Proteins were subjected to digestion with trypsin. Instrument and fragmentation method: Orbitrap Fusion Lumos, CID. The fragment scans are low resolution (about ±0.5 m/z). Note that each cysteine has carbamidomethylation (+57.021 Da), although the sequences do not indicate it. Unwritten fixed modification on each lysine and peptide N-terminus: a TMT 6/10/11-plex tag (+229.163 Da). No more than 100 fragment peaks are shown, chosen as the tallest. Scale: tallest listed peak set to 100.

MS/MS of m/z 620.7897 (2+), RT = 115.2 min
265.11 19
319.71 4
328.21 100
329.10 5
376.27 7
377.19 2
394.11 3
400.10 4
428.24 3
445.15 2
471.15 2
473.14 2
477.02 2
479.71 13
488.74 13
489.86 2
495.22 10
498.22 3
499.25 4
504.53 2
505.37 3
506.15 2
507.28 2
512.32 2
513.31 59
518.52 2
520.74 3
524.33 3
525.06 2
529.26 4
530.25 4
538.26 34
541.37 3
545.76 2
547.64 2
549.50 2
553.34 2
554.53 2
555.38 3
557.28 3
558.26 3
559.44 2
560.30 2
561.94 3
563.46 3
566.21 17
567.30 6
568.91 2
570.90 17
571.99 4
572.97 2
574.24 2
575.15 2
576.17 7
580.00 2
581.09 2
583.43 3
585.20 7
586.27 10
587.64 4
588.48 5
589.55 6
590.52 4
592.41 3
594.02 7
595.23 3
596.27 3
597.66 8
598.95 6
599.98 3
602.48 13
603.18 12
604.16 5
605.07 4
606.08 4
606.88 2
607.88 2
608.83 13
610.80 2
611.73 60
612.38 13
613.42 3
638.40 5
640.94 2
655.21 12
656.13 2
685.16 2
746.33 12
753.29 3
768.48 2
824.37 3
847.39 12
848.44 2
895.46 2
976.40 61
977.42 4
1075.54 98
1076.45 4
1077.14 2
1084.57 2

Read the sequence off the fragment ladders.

In neutral form, the 2+ precursor at m/z 620.7897 has a mass of 1239.565 Da.

Series: y; read from: C-terminus; start: water plus a proton (19.018):
y2 265.11: +246.09 = a mass that would fit D + M, or F + V, or M(+15.99) + V
y3 394.11: +129.00 = E
y4 495.22: +101.11 = T
y5 655.21: +159.99 = C(+57.02)
Remainder from the last y ion to MH+: 585.36 = a stretch that the mass alone does not identify

b series (read from the N-terminus; start 1.007, a proton):
b(n) 586.27: +585.26 = a stretch that the mass alone does not identify
b(n) 746.33: +160.06 = C(+57.02)
b(n) 847.39: +101.06 = T
b(n) 976.40: +129.01 = E
b(n) 1075.54: +99.14 = V
From the final b ion to the whole peptide (MH+ minus water): 147.02 = a mass that would fit F, or M(+15.99)

The steps fix <585.26>CTEV<147.02>, where a mass stands for residues that they leave open.

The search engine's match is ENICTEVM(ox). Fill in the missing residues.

585.26: (tmt)-ENI, 585.333 by calculation
147.02: M(ox), 147.035 by calculation
Peptide mass: 1239.568 Da (calculated).

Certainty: high
What each peak is: 1075.54 [b7], 976.40 [b6], 611.73 [precursor-H2O++], 265.11 [y2], 655.21 [y5], 847.39 [b5], 746.33 [b4], 586.27 [b3], 495.22 [y4], 977.42 [b6 13C], 1076.45 [b7 13C], 394.11 [y3], 656.13 [y5 13C], 848.44 [b5 13C]